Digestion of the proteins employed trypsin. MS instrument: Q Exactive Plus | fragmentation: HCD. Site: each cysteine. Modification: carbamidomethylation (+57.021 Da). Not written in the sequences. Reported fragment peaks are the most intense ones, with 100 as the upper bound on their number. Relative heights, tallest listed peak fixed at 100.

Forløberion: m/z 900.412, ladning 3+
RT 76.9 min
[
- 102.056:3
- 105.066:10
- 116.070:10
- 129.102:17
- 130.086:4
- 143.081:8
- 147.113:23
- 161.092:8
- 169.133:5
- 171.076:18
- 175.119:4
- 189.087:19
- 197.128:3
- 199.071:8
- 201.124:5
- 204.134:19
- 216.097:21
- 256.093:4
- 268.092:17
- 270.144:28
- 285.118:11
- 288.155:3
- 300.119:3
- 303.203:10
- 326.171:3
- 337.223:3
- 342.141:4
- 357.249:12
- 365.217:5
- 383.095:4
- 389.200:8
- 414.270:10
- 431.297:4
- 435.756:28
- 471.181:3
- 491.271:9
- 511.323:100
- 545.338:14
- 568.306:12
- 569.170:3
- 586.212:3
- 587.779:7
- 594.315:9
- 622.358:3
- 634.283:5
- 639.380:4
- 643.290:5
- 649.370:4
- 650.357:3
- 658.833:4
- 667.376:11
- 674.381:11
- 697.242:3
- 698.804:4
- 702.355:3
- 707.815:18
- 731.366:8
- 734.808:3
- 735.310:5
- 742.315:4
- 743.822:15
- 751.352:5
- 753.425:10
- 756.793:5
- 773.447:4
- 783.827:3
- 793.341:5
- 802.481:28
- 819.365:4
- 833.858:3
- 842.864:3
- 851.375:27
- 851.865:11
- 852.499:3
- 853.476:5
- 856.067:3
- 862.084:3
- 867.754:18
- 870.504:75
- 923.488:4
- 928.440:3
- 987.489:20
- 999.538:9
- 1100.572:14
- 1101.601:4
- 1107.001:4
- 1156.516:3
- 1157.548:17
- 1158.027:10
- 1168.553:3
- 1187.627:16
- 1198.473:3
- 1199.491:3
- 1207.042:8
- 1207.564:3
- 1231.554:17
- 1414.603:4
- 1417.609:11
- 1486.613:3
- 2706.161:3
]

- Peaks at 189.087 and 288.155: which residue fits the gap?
  The gap comes to 99.068. The residue that fits is valine (V), residue mass 99.068.

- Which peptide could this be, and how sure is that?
  1. STVTGERQS[+79.9663]GDGQESTEPVENKVGK, probability 99%

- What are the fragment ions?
  immonium E: 102.056
y1-H2O: 129.102
y1-NH3: 130.086
y1: 147.113
a2: 161.092
internal PV-CO: 169.133
b2-H2O: 171.076
b2: 189.087
internal PV: 197.128
internal TV: 201.124
y2: 204.134
b3-H2O: 270.144
b3: 288.155
y3: 303.203
internal EPV: 326.171
b4: 389.200
y4-NH3: 414.270
y4: 431.297
y8 2+: 435.756
y9-H2O 2+: 491.271
y5: 545.338
internal PVENK: 568.306
y11 2+: 594.315
b13-H3PO4 2+: 643.290
y12 2+: 658.833
internal PVENKV: 667.376
y6: 674.381
b14-H3PO4 2+: 707.815
b7: 731.366
b14 2+: 756.793
y7: 773.447
y8-H2O: 852.499
y8-NH3: 853.476
precursor-H3PO4 3+: 867.754
y8: 870.504
b9-H3PO4: 928.440
y9: 999.538
y22-H3PO4 2+: 1157.548
y11: 1187.627
b11: 1198.473
b14-H3PO4: 1414.603

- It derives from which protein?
  Protein CASC3 (CASC3, O15234), residues 140 to 164.

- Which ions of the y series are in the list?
  y1, y2, y3, y4, y5, y6, y7, y8, y9, y11 and y12.

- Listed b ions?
  b2, b3, b4, b7, b11 and b14.